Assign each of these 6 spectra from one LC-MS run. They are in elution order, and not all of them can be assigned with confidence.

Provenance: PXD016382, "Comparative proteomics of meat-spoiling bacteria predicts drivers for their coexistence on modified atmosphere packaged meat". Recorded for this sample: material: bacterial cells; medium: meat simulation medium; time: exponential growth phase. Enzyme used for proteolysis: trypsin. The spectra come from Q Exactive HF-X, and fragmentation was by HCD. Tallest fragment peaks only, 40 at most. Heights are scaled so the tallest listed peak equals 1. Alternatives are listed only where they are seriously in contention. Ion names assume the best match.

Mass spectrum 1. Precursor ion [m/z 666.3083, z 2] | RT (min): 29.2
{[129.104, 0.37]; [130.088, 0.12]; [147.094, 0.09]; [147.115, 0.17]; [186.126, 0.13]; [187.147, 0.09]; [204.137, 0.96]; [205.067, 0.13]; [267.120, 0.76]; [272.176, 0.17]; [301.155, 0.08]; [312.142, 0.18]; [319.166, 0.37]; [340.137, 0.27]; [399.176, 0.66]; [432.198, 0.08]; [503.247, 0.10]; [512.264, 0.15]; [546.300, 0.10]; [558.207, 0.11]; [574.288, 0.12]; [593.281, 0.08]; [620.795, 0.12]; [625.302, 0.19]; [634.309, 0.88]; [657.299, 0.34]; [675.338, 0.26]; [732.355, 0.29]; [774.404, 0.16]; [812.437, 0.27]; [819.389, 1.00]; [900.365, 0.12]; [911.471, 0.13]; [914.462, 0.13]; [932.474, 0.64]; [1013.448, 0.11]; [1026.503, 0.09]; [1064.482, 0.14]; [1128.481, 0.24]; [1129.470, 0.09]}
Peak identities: 204.137 (y2) | 634.309 (precursor-CH4SO 2+) | 319.166 (y3) | 129.104 (y1-H2O) | 657.299 (precursor-H2O 2+) | 675.338 (y6) | 1128.481 (b10) | 147.115 (y1) | 774.404 (y7) | 1064.482 (b10-CH4SO) | 205.067 (b2) | 911.471 (y8) | 186.126 (y2-H2O) | 130.088 (y1-NH3) | 900.365 (b8) | 1013.448 (b9) | 558.207 (b5) | 546.300 (y5) | 1026.503 (y9) | 301.155 (y3-H2O)
Candidates: {"M(ox)GTDHVENIDGK": 0.99}
Calculated mass: 1330.5823 Da
Precursor mass error: +14.8 ppm
Taxon: Brochothrix thermosphacta
Neutral mass: 1330.602 Da

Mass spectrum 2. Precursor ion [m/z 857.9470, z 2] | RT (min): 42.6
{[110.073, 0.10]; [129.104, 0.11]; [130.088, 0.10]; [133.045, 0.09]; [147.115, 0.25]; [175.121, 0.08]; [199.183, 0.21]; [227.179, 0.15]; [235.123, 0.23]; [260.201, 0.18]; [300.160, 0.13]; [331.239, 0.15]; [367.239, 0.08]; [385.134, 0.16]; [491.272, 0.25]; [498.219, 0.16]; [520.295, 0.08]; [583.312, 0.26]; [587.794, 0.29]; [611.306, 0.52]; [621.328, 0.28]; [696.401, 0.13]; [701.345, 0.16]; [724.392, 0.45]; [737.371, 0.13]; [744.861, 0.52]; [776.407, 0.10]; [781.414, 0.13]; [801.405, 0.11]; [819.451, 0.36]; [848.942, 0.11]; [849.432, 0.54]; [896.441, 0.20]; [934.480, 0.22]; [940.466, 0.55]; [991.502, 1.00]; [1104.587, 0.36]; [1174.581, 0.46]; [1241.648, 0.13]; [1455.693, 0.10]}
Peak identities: 991.502 (y10) | 849.432 (precursor-NH3 2+) | 611.306 (b5) | 744.861 (y14 2+) | 724.392 (b6) | 819.451 (y8) | 1104.587 (y11) | 621.328 (y12 2+) | 583.312 (a5) | 147.115 (y1) | 491.272 (y4) | 934.480 (y9) | 199.183 (a2) | 896.441 (b8) | 260.201 (y2) | 498.219 (int ISC(cam)H) | 701.345 (y13 2+) | 385.134 (int SC(cam)H) | 331.239 (y3) | 227.179 (b2) | 696.401 (a6) | 1241.648 (y12) | 781.414 (b7) | 848.942 (precursor-H2O 2+) | 801.405 (y15 2+) | 129.104 (y1-H2O) | 130.088 (y1-NH3) | 110.073 (imm. H) | 1455.693 (b14) | 133.045 (imm. C(cam))
Candidates: {"IISC(cam)HIGN(deam)GASIC(cam)AIK": 0.99}
Calculated mass: 1713.8542 Da
Precursor mass error: +14.7 ppm
Taxon: Brochothrix thermosphacta
Neutral mass: 1713.879 Da

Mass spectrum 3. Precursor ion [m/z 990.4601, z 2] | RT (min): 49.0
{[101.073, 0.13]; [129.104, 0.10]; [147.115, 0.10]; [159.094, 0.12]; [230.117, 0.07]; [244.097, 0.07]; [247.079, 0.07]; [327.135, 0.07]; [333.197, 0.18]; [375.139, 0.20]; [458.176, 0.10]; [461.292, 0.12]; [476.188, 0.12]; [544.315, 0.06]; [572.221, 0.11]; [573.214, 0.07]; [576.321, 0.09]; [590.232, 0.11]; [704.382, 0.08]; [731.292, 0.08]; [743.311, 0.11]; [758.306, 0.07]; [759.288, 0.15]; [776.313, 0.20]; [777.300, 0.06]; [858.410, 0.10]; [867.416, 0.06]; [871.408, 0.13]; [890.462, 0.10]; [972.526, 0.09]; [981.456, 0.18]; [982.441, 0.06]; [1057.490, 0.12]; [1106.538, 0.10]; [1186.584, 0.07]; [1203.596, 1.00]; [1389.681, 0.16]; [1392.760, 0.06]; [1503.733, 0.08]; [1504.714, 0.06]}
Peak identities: 1203.596 (y9) | 776.313 (b6) | 375.139 (b3) | 333.197 (y2) | 1389.681 (y10) | 759.288 (b6-NH3) | 101.073 (imm. Q) | 461.292 (y3) | 159.094 (imm. W) | 476.188 (b4) | 590.232 (b5) | 572.221 (b5-H2O) | 743.311 (int PSEWQD) | 458.176 (b4-H2O) | 890.462 (y6) | 147.115 (y1) | 129.104 (y1-H2O) | 858.410 (y13-NH3 2+) | 1106.538 (y8) | 576.321 (y4) | 1503.733 (y11) | 704.382 (y5) | 247.079 (b2) | 244.097 (int DQ) | 758.306 (b6-H2O) | 230.117 (int QT)
Candidates: {"MDQTNWPSEWQDKWK selected as M+1": 0.99}
Calculated mass: 1977.8679 Da
Taxon: Brochothrix thermosphacta
Neutral mass: 1978.906 Da (M+1 peak)

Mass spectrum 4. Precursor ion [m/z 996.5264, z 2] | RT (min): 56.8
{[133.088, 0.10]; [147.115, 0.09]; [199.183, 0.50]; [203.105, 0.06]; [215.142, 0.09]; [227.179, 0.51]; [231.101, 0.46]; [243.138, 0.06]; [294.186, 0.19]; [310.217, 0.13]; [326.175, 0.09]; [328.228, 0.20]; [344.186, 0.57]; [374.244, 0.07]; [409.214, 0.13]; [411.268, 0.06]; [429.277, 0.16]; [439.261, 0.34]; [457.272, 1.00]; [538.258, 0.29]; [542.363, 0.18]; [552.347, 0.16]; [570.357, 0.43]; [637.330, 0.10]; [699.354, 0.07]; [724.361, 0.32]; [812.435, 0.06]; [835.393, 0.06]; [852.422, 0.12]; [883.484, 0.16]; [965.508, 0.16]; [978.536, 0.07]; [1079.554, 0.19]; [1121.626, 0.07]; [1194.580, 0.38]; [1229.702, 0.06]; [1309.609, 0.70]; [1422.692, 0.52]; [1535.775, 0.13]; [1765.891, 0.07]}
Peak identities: 457.272 (b4) | 1309.609 (y11) | 344.186 (int ITE) | 1422.692 (y12) | 227.179 (b2) | 199.183 (a2) | 231.101 (int TE) | 570.357 (b5) | 1194.580 (y10) | 439.261 (b4-H2O) | 724.361 (y6) | 538.258 (y4) | 328.228 (b3) | 294.186 (y2) | 1079.554 (y9) | 542.363 (a5) | 552.347 (b5-H2O) | 429.277 (a4) | 965.508 (y8) | 310.217 (b3-H2O) | 409.214 (y3) | 1535.775 (y13) | 852.422 (y7) | 637.330 (y5) | 326.175 (int ITE-H2O) | 147.115 (y1) | 215.142 (int IT) | 835.393 (y7-NH3) | 243.138 (int EI) | 203.105 (int TE-CO)
Candidates: {"IITEIIDN(deam)NLQSVEDFK": 0.95}
Calculated mass: 1991.0099 Da
Precursor mass error: +14.2 ppm
Taxon: Brochothrix thermosphacta
Neutral mass: 1991.038 Da

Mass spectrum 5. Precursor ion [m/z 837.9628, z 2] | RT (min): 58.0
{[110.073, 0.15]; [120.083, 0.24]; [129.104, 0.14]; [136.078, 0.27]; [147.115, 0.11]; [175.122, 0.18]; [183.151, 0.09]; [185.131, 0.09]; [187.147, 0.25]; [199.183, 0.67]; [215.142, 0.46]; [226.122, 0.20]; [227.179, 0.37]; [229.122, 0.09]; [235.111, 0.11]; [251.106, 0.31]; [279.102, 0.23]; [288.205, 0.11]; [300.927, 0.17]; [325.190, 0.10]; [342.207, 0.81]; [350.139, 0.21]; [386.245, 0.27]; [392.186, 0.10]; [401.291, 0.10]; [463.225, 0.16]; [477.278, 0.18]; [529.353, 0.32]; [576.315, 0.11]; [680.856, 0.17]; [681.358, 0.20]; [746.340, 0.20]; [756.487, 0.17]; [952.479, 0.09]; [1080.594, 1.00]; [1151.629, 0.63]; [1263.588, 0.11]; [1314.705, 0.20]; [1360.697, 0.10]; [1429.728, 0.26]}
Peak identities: -
Candidates: none found
Neutral mass: 1673.911 Da

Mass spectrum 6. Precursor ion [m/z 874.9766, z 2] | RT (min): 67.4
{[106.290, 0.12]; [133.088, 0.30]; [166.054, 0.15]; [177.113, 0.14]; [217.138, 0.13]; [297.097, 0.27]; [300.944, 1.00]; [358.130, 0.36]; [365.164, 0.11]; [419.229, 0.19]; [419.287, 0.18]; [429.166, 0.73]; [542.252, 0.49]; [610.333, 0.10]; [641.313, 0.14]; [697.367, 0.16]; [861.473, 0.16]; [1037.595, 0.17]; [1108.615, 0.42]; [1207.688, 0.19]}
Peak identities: 429.166 (b4) | 542.252 (b5) | 1108.615 (y10) | 358.130 (b3) | 1207.688 (y11) | 1037.595 (y9) | 697.367 (y6) | 641.313 (b6)
Candidates: {"(fo)-DVDALVANLIAHDQVK": 0.40, "other": 0.60}
Neutral mass: 1747.939 Da